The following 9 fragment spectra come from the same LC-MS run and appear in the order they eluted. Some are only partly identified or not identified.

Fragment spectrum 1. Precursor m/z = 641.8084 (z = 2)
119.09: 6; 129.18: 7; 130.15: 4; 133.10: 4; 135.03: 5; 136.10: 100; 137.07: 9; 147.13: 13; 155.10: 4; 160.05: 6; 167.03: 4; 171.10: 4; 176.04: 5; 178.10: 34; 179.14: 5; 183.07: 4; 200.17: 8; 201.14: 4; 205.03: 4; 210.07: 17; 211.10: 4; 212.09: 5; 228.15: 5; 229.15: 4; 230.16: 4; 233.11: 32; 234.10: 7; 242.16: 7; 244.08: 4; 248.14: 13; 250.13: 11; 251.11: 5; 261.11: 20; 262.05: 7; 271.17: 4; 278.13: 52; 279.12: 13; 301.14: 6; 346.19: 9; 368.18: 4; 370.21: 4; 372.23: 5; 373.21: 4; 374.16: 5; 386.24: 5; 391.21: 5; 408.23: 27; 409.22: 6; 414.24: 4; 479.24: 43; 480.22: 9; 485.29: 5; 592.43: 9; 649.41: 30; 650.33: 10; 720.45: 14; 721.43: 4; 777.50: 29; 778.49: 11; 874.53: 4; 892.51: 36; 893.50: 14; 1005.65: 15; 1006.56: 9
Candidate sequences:
1. YNLN[+0.9840]GAGIAC[+57.0215]TK | 98%
Mods: deamidation on N4 and carbamidomethylation on C10
Calculated monoisotopic mass: 1281.6023 Da
Identified fragments:
129.18: y1-H2O
147.13: y1
230.16: y2-H2O
248.14: y2
250.13: a2
261.11: b2-NH3
278.13: b2
374.16: b3-NH3
408.23: y3
409.22: y3 isotope
479.24: y4
480.22: y4 isotope
592.43: y5
649.41: y6
650.33: y6 isotope
720.45: y7
721.43: y7 isotope
777.50: y8
778.49: y8 isotope
874.53: y9-H2O
892.51: y9
893.50: y9 isotope
1005.65: y10
1006.56: y10 isotope

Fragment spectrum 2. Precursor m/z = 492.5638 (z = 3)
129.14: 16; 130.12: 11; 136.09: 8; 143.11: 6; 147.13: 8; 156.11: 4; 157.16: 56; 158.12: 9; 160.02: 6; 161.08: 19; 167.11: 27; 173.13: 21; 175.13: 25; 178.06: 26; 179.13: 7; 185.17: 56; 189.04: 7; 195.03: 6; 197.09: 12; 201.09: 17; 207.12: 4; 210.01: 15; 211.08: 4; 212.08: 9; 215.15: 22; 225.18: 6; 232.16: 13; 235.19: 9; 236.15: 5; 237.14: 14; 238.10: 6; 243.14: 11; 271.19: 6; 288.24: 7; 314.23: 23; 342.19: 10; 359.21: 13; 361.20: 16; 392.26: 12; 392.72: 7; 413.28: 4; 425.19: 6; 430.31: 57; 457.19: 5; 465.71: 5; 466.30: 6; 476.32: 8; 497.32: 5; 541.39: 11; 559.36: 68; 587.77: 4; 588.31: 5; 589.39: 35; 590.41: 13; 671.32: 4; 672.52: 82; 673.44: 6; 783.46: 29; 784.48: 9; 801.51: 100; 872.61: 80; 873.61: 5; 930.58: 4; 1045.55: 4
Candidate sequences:
1. TSLEDFH[+57.0215]LDEGR | 90%
Mods: carbamidomethylation on H7
Calculated monoisotopic mass: 1474.6688 Da
Identified fragments:
157.16: y1-H2O
161.08: a2
175.13: y1
189.04: b2
215.15: y2-NH3
232.16: y2
361.20: y3
392.26: y6^2+ or y9^3+
413.28: b4-H2O
430.31: y10^3+
465.71: y7^2+
476.32: y4
587.77: y9^2+
589.39: y5
590.41: y5 isotope
783.46: y6
784.48: y6 isotope
930.58: y7
1045.55: y8

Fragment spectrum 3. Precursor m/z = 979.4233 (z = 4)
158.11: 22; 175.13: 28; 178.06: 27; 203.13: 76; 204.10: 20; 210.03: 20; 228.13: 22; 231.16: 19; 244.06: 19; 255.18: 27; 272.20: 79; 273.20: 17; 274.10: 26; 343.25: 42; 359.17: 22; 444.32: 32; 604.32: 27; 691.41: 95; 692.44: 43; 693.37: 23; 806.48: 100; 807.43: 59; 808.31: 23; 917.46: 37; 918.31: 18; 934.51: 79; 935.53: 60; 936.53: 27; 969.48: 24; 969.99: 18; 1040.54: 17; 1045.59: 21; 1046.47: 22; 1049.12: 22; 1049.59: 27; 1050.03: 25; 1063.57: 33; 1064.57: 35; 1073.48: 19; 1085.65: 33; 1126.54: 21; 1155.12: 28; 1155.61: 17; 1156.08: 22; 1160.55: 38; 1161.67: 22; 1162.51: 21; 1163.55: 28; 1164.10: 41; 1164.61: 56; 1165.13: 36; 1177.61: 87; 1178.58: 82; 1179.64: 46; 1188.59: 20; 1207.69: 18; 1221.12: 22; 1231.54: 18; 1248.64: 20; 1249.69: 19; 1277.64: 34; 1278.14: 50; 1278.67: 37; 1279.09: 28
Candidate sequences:
1. MVQEQC[+57.0215]C[+57.0215]HN[+0.9840]QLEELHC[+57.0215]ATGINLANEQDSC[+57.0215]TAPR | 35%
2. MVQEQC[+57.0215]C[+57.0215]HNQLEELHC[+57.0215]ATGIN[+0.9840]LANEQDSC[+57.0215]TAPR | 20%
3. MVQEQC[+57.0215]C[+57.0215]HNQLEELHC[+57.0215]ATGINLANEQDSC[+57.0215]TAPR as its M+1 isotope | 20%
4. MVQEQ[+0.9840]C[+57.0215]C[+57.0215]HNQLEELHC[+57.0215]ATGINLANEQDSC[+57.0215]TAPR | 10%
5. another sequence or form | 15%
Identified fragments under the best match:
175.13: y1
203.13: a2
231.16: b2
255.18: y2-NH3
272.20: y2
343.25: y3
359.17: b3
444.32: y4
604.32: y5
691.41: y6
692.44: y6 isotope
806.48: y7
807.43: y7 isotope
917.46: y8-NH3
918.31: y8-NH3 isotope
934.51: y8
935.53: y8 isotope
969.48: b15^2+
1040.54: b16-H2O^2+
1045.59: y9-H2O or a8
1046.47: y9-NH3
1063.57: y9
1073.48: b8
1126.54: b18-H2O^2+
1155.12: b19-H2O^2+
1160.55: y10-NH3 or a9
1164.10: b19^2+
1177.61: y10
1178.58: y10 isotope
1188.59: b9
1231.54: y11-NH3
1248.64: y11
1249.69: y11 isotope
1277.64: b21^2+

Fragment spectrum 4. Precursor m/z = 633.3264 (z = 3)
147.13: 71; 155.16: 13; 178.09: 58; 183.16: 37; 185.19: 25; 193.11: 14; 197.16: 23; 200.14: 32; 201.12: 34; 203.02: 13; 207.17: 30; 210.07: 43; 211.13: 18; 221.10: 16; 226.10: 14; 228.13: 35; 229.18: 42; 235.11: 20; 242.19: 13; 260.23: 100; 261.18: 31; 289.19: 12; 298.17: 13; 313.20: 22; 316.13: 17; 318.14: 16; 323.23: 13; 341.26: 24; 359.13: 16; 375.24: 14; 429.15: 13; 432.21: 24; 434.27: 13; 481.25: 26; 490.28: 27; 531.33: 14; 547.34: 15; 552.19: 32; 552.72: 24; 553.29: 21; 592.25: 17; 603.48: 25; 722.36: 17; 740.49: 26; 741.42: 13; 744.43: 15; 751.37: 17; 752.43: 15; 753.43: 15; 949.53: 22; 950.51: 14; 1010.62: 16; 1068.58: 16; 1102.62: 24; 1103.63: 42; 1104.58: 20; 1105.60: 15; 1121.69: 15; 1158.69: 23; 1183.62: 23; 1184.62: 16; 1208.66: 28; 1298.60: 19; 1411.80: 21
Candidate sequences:
1. KVLDSFSN[-17.0265]GVQHLDDLK | 45%
2. KVLDSFSNGVQ[-17.0265]HLDDLK | 25%
3. another sequence or form | 30%
Identified fragments under the best match:
147.13: y1
200.14: a2
228.13: b2
242.19: y2-H2O
260.23: y2
313.20: a3
323.23: b3-H2O or y8^3+
341.26: b3
375.24: y3
490.28: y4
603.48: y5
740.49: y6
741.42: y6 isotope
949.53: y8-H2O
950.51: y8-H2O isotope
1121.69: y10
1158.69: b11
1208.66: y11

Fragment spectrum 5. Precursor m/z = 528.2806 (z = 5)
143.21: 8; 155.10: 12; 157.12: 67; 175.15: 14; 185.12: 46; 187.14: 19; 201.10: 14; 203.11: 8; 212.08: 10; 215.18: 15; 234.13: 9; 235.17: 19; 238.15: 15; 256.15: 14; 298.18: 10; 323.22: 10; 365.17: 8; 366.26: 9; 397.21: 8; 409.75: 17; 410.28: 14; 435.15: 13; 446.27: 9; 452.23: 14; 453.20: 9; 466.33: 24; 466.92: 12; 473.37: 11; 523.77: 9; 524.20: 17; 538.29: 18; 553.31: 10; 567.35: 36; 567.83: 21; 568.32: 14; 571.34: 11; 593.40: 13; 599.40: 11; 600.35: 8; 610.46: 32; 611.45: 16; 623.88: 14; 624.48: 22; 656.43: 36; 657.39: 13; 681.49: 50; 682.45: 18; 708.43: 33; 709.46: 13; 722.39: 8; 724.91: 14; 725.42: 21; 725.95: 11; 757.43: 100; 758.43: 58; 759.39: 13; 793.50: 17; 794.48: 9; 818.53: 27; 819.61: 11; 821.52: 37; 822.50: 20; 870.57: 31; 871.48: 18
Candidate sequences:
1. AVGHLDDLPGTLSDLSDLH[+57.0215]AHKLR | 55%
2. AVGHLDDLPGTLSDLSDLHAH[+57.0215]KLR | 10%
3. AVGHLDDLPGTLSDLSDLHAHK[+57.0215]LR | 10%
4. another sequence or form | 25%
Identified fragments under the best match:
143.21: a2
157.12: y1-H2O
175.15: y1
365.17: b4
553.31: y4
567.35: y9^2+
593.40: b6
624.48: y5
681.49: y11^2+
708.43: b7
709.46: b7 isotope
724.91: y12^2+
818.53: y6
819.61: y6 isotope
821.52: b8
822.50: b8 isotope

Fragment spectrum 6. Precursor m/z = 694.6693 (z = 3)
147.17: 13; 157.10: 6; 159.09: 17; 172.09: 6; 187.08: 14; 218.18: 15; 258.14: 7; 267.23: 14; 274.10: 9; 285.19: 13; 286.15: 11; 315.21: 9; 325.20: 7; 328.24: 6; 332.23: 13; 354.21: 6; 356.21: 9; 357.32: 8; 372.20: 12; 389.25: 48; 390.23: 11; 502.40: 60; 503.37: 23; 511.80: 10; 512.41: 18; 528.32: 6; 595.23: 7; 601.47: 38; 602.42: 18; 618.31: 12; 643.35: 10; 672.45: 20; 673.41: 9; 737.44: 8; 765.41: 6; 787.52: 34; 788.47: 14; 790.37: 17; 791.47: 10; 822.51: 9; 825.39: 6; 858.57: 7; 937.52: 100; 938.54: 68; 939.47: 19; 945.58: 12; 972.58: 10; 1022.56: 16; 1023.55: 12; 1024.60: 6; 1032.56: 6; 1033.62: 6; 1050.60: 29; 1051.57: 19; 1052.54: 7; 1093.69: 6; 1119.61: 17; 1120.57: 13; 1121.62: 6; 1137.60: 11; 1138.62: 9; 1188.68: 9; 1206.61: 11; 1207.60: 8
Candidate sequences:
1. [+57.0215]-FFEHFGDLSSADAVLGNAK | 45%
2. FFEH[+57.0215]FGDLSSADAVLGNAK | 20%
3. FFE[+57.0215]HFGDLSSADAVLGNAK | 5%
4. another sequence or form | 30%
Identified fragments under the best match:
147.17: y1
218.18: y2
315.21: y3-NH3
332.23: y3
389.25: y4
390.23: y4 isotope
502.40: y5
503.37: y5 isotope
601.47: y6
602.42: y6 isotope
618.31: b4
672.45: y7
673.41: y7 isotope
737.44: a5
765.41: b5
787.52: y8
788.47: y8 isotope
822.51: b6
858.57: y9
937.52: b7
938.54: b7 isotope
945.58: y10
1022.56: a8
1050.60: b8
1051.57: b8 isotope
1137.60: b9
1138.62: b9 isotope
1206.61: b10-H2O
1207.60: b10-H2O isotope

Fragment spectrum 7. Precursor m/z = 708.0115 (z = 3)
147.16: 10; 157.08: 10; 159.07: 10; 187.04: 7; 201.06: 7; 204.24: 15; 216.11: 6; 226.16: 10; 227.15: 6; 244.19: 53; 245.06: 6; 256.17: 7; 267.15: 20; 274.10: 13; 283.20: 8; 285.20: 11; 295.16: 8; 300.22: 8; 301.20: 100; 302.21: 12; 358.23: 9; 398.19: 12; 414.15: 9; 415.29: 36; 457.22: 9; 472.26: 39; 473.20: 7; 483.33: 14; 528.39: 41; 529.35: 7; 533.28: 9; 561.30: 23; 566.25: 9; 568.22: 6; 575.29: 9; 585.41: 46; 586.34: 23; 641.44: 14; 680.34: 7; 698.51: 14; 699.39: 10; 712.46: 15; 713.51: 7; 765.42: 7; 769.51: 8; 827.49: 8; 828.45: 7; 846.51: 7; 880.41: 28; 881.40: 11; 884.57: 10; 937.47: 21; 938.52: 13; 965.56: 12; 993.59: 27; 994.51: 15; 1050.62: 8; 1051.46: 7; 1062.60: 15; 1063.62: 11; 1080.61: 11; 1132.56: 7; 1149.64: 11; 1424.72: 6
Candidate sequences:
1. FFEHFGDLSSAD[+57.0215]AILGNPK | 45%
2. FFEHFGDLSSADAILGNPK[+57.0215] | 15%
3. another sequence or form | 40%
Identified fragments under the best match:
147.16: y1
226.16: y2-H2O
244.19: y2
267.15: a2
295.16: b2
358.23: y3
398.19: y4-NH3
415.29: y4
528.39: y5
529.35: y5 isotope
533.28: a4
561.30: b4
575.29: b10-H2O^2+
641.44: y6
680.34: a5
712.46: y7
713.51: y7 isotope
765.42: b6
880.41: b7
881.40: b7 isotope
884.57: y8
993.59: b8
994.51: b8 isotope
1080.61: b9

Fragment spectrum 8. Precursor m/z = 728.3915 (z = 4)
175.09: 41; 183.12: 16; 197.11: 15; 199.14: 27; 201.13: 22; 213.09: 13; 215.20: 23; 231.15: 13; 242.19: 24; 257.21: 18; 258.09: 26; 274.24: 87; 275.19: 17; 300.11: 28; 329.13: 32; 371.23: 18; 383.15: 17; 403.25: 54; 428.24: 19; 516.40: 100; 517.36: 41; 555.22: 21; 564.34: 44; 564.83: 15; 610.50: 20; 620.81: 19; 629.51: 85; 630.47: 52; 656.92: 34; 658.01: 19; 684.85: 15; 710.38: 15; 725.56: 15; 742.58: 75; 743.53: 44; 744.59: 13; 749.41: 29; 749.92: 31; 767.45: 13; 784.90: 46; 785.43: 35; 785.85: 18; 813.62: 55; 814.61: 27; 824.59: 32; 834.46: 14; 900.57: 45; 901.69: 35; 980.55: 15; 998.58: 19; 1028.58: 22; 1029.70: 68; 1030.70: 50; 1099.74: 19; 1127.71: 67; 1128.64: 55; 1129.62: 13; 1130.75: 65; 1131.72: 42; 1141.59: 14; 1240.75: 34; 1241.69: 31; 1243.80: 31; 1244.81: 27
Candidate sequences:
1. VN[+0.9840]GRPLADSSELQEAVLTESALLLEVR | 95%
Mods: deamidation on N2
Calculated monoisotopic mass: 2909.5346 Da
Identified fragments:
175.09: y1
197.11: b2-H2O
215.20: b2
257.21: y2-NH3
274.24: y2
403.25: y3
428.24: b4
516.40: y4
517.36: y4 isotope
564.34: b11^2+
610.50: a6
620.81: b12^2+
629.51: y5
684.85: b13^2+
725.56: y6-NH3
742.58: y6
743.53: y6 isotope
749.41: b14^2+
784.90: b15^2+
813.62: y7
814.61: y7 isotope
824.59: b8
834.46: b16^2+
900.57: y8
980.55: b10-H2O
998.58: b10
1029.70: y9
1030.70: y9 isotope
1127.71: b11
1128.64: b11 isotope
1130.75: y10
1131.72: y10 isotope
1141.59: b22^2+
1240.75: b12
1241.69: b12 isotope
1243.80: y11
1244.81: y11 isotope

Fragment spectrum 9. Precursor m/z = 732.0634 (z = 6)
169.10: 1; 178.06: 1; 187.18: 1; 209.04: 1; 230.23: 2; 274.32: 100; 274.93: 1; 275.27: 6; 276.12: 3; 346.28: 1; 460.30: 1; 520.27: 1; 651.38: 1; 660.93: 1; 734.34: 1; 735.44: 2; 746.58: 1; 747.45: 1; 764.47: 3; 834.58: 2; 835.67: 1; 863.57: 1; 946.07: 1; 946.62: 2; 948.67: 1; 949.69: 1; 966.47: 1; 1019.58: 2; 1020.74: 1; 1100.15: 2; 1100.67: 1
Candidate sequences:
1. LLSHSLLVTLAC[+57.0215]H[+57.0215]LPNDFTPAVHASLDKFLANVSTVLTSK | 15%
2. LLSHSLLVTLAC[+57.0215]HLPNDFTPAVH[+57.0215]ASLDKFLANVSTVLTSK | 15%
3. another sequence or form | 70%
Identified fragments under the best match:
274.32: y5^2+
764.47: b7
946.62: b9-H2O

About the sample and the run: The protease used was trypsin. Fragmentation by HCD. MS2 resolution: low (0.5 m/z tolerance).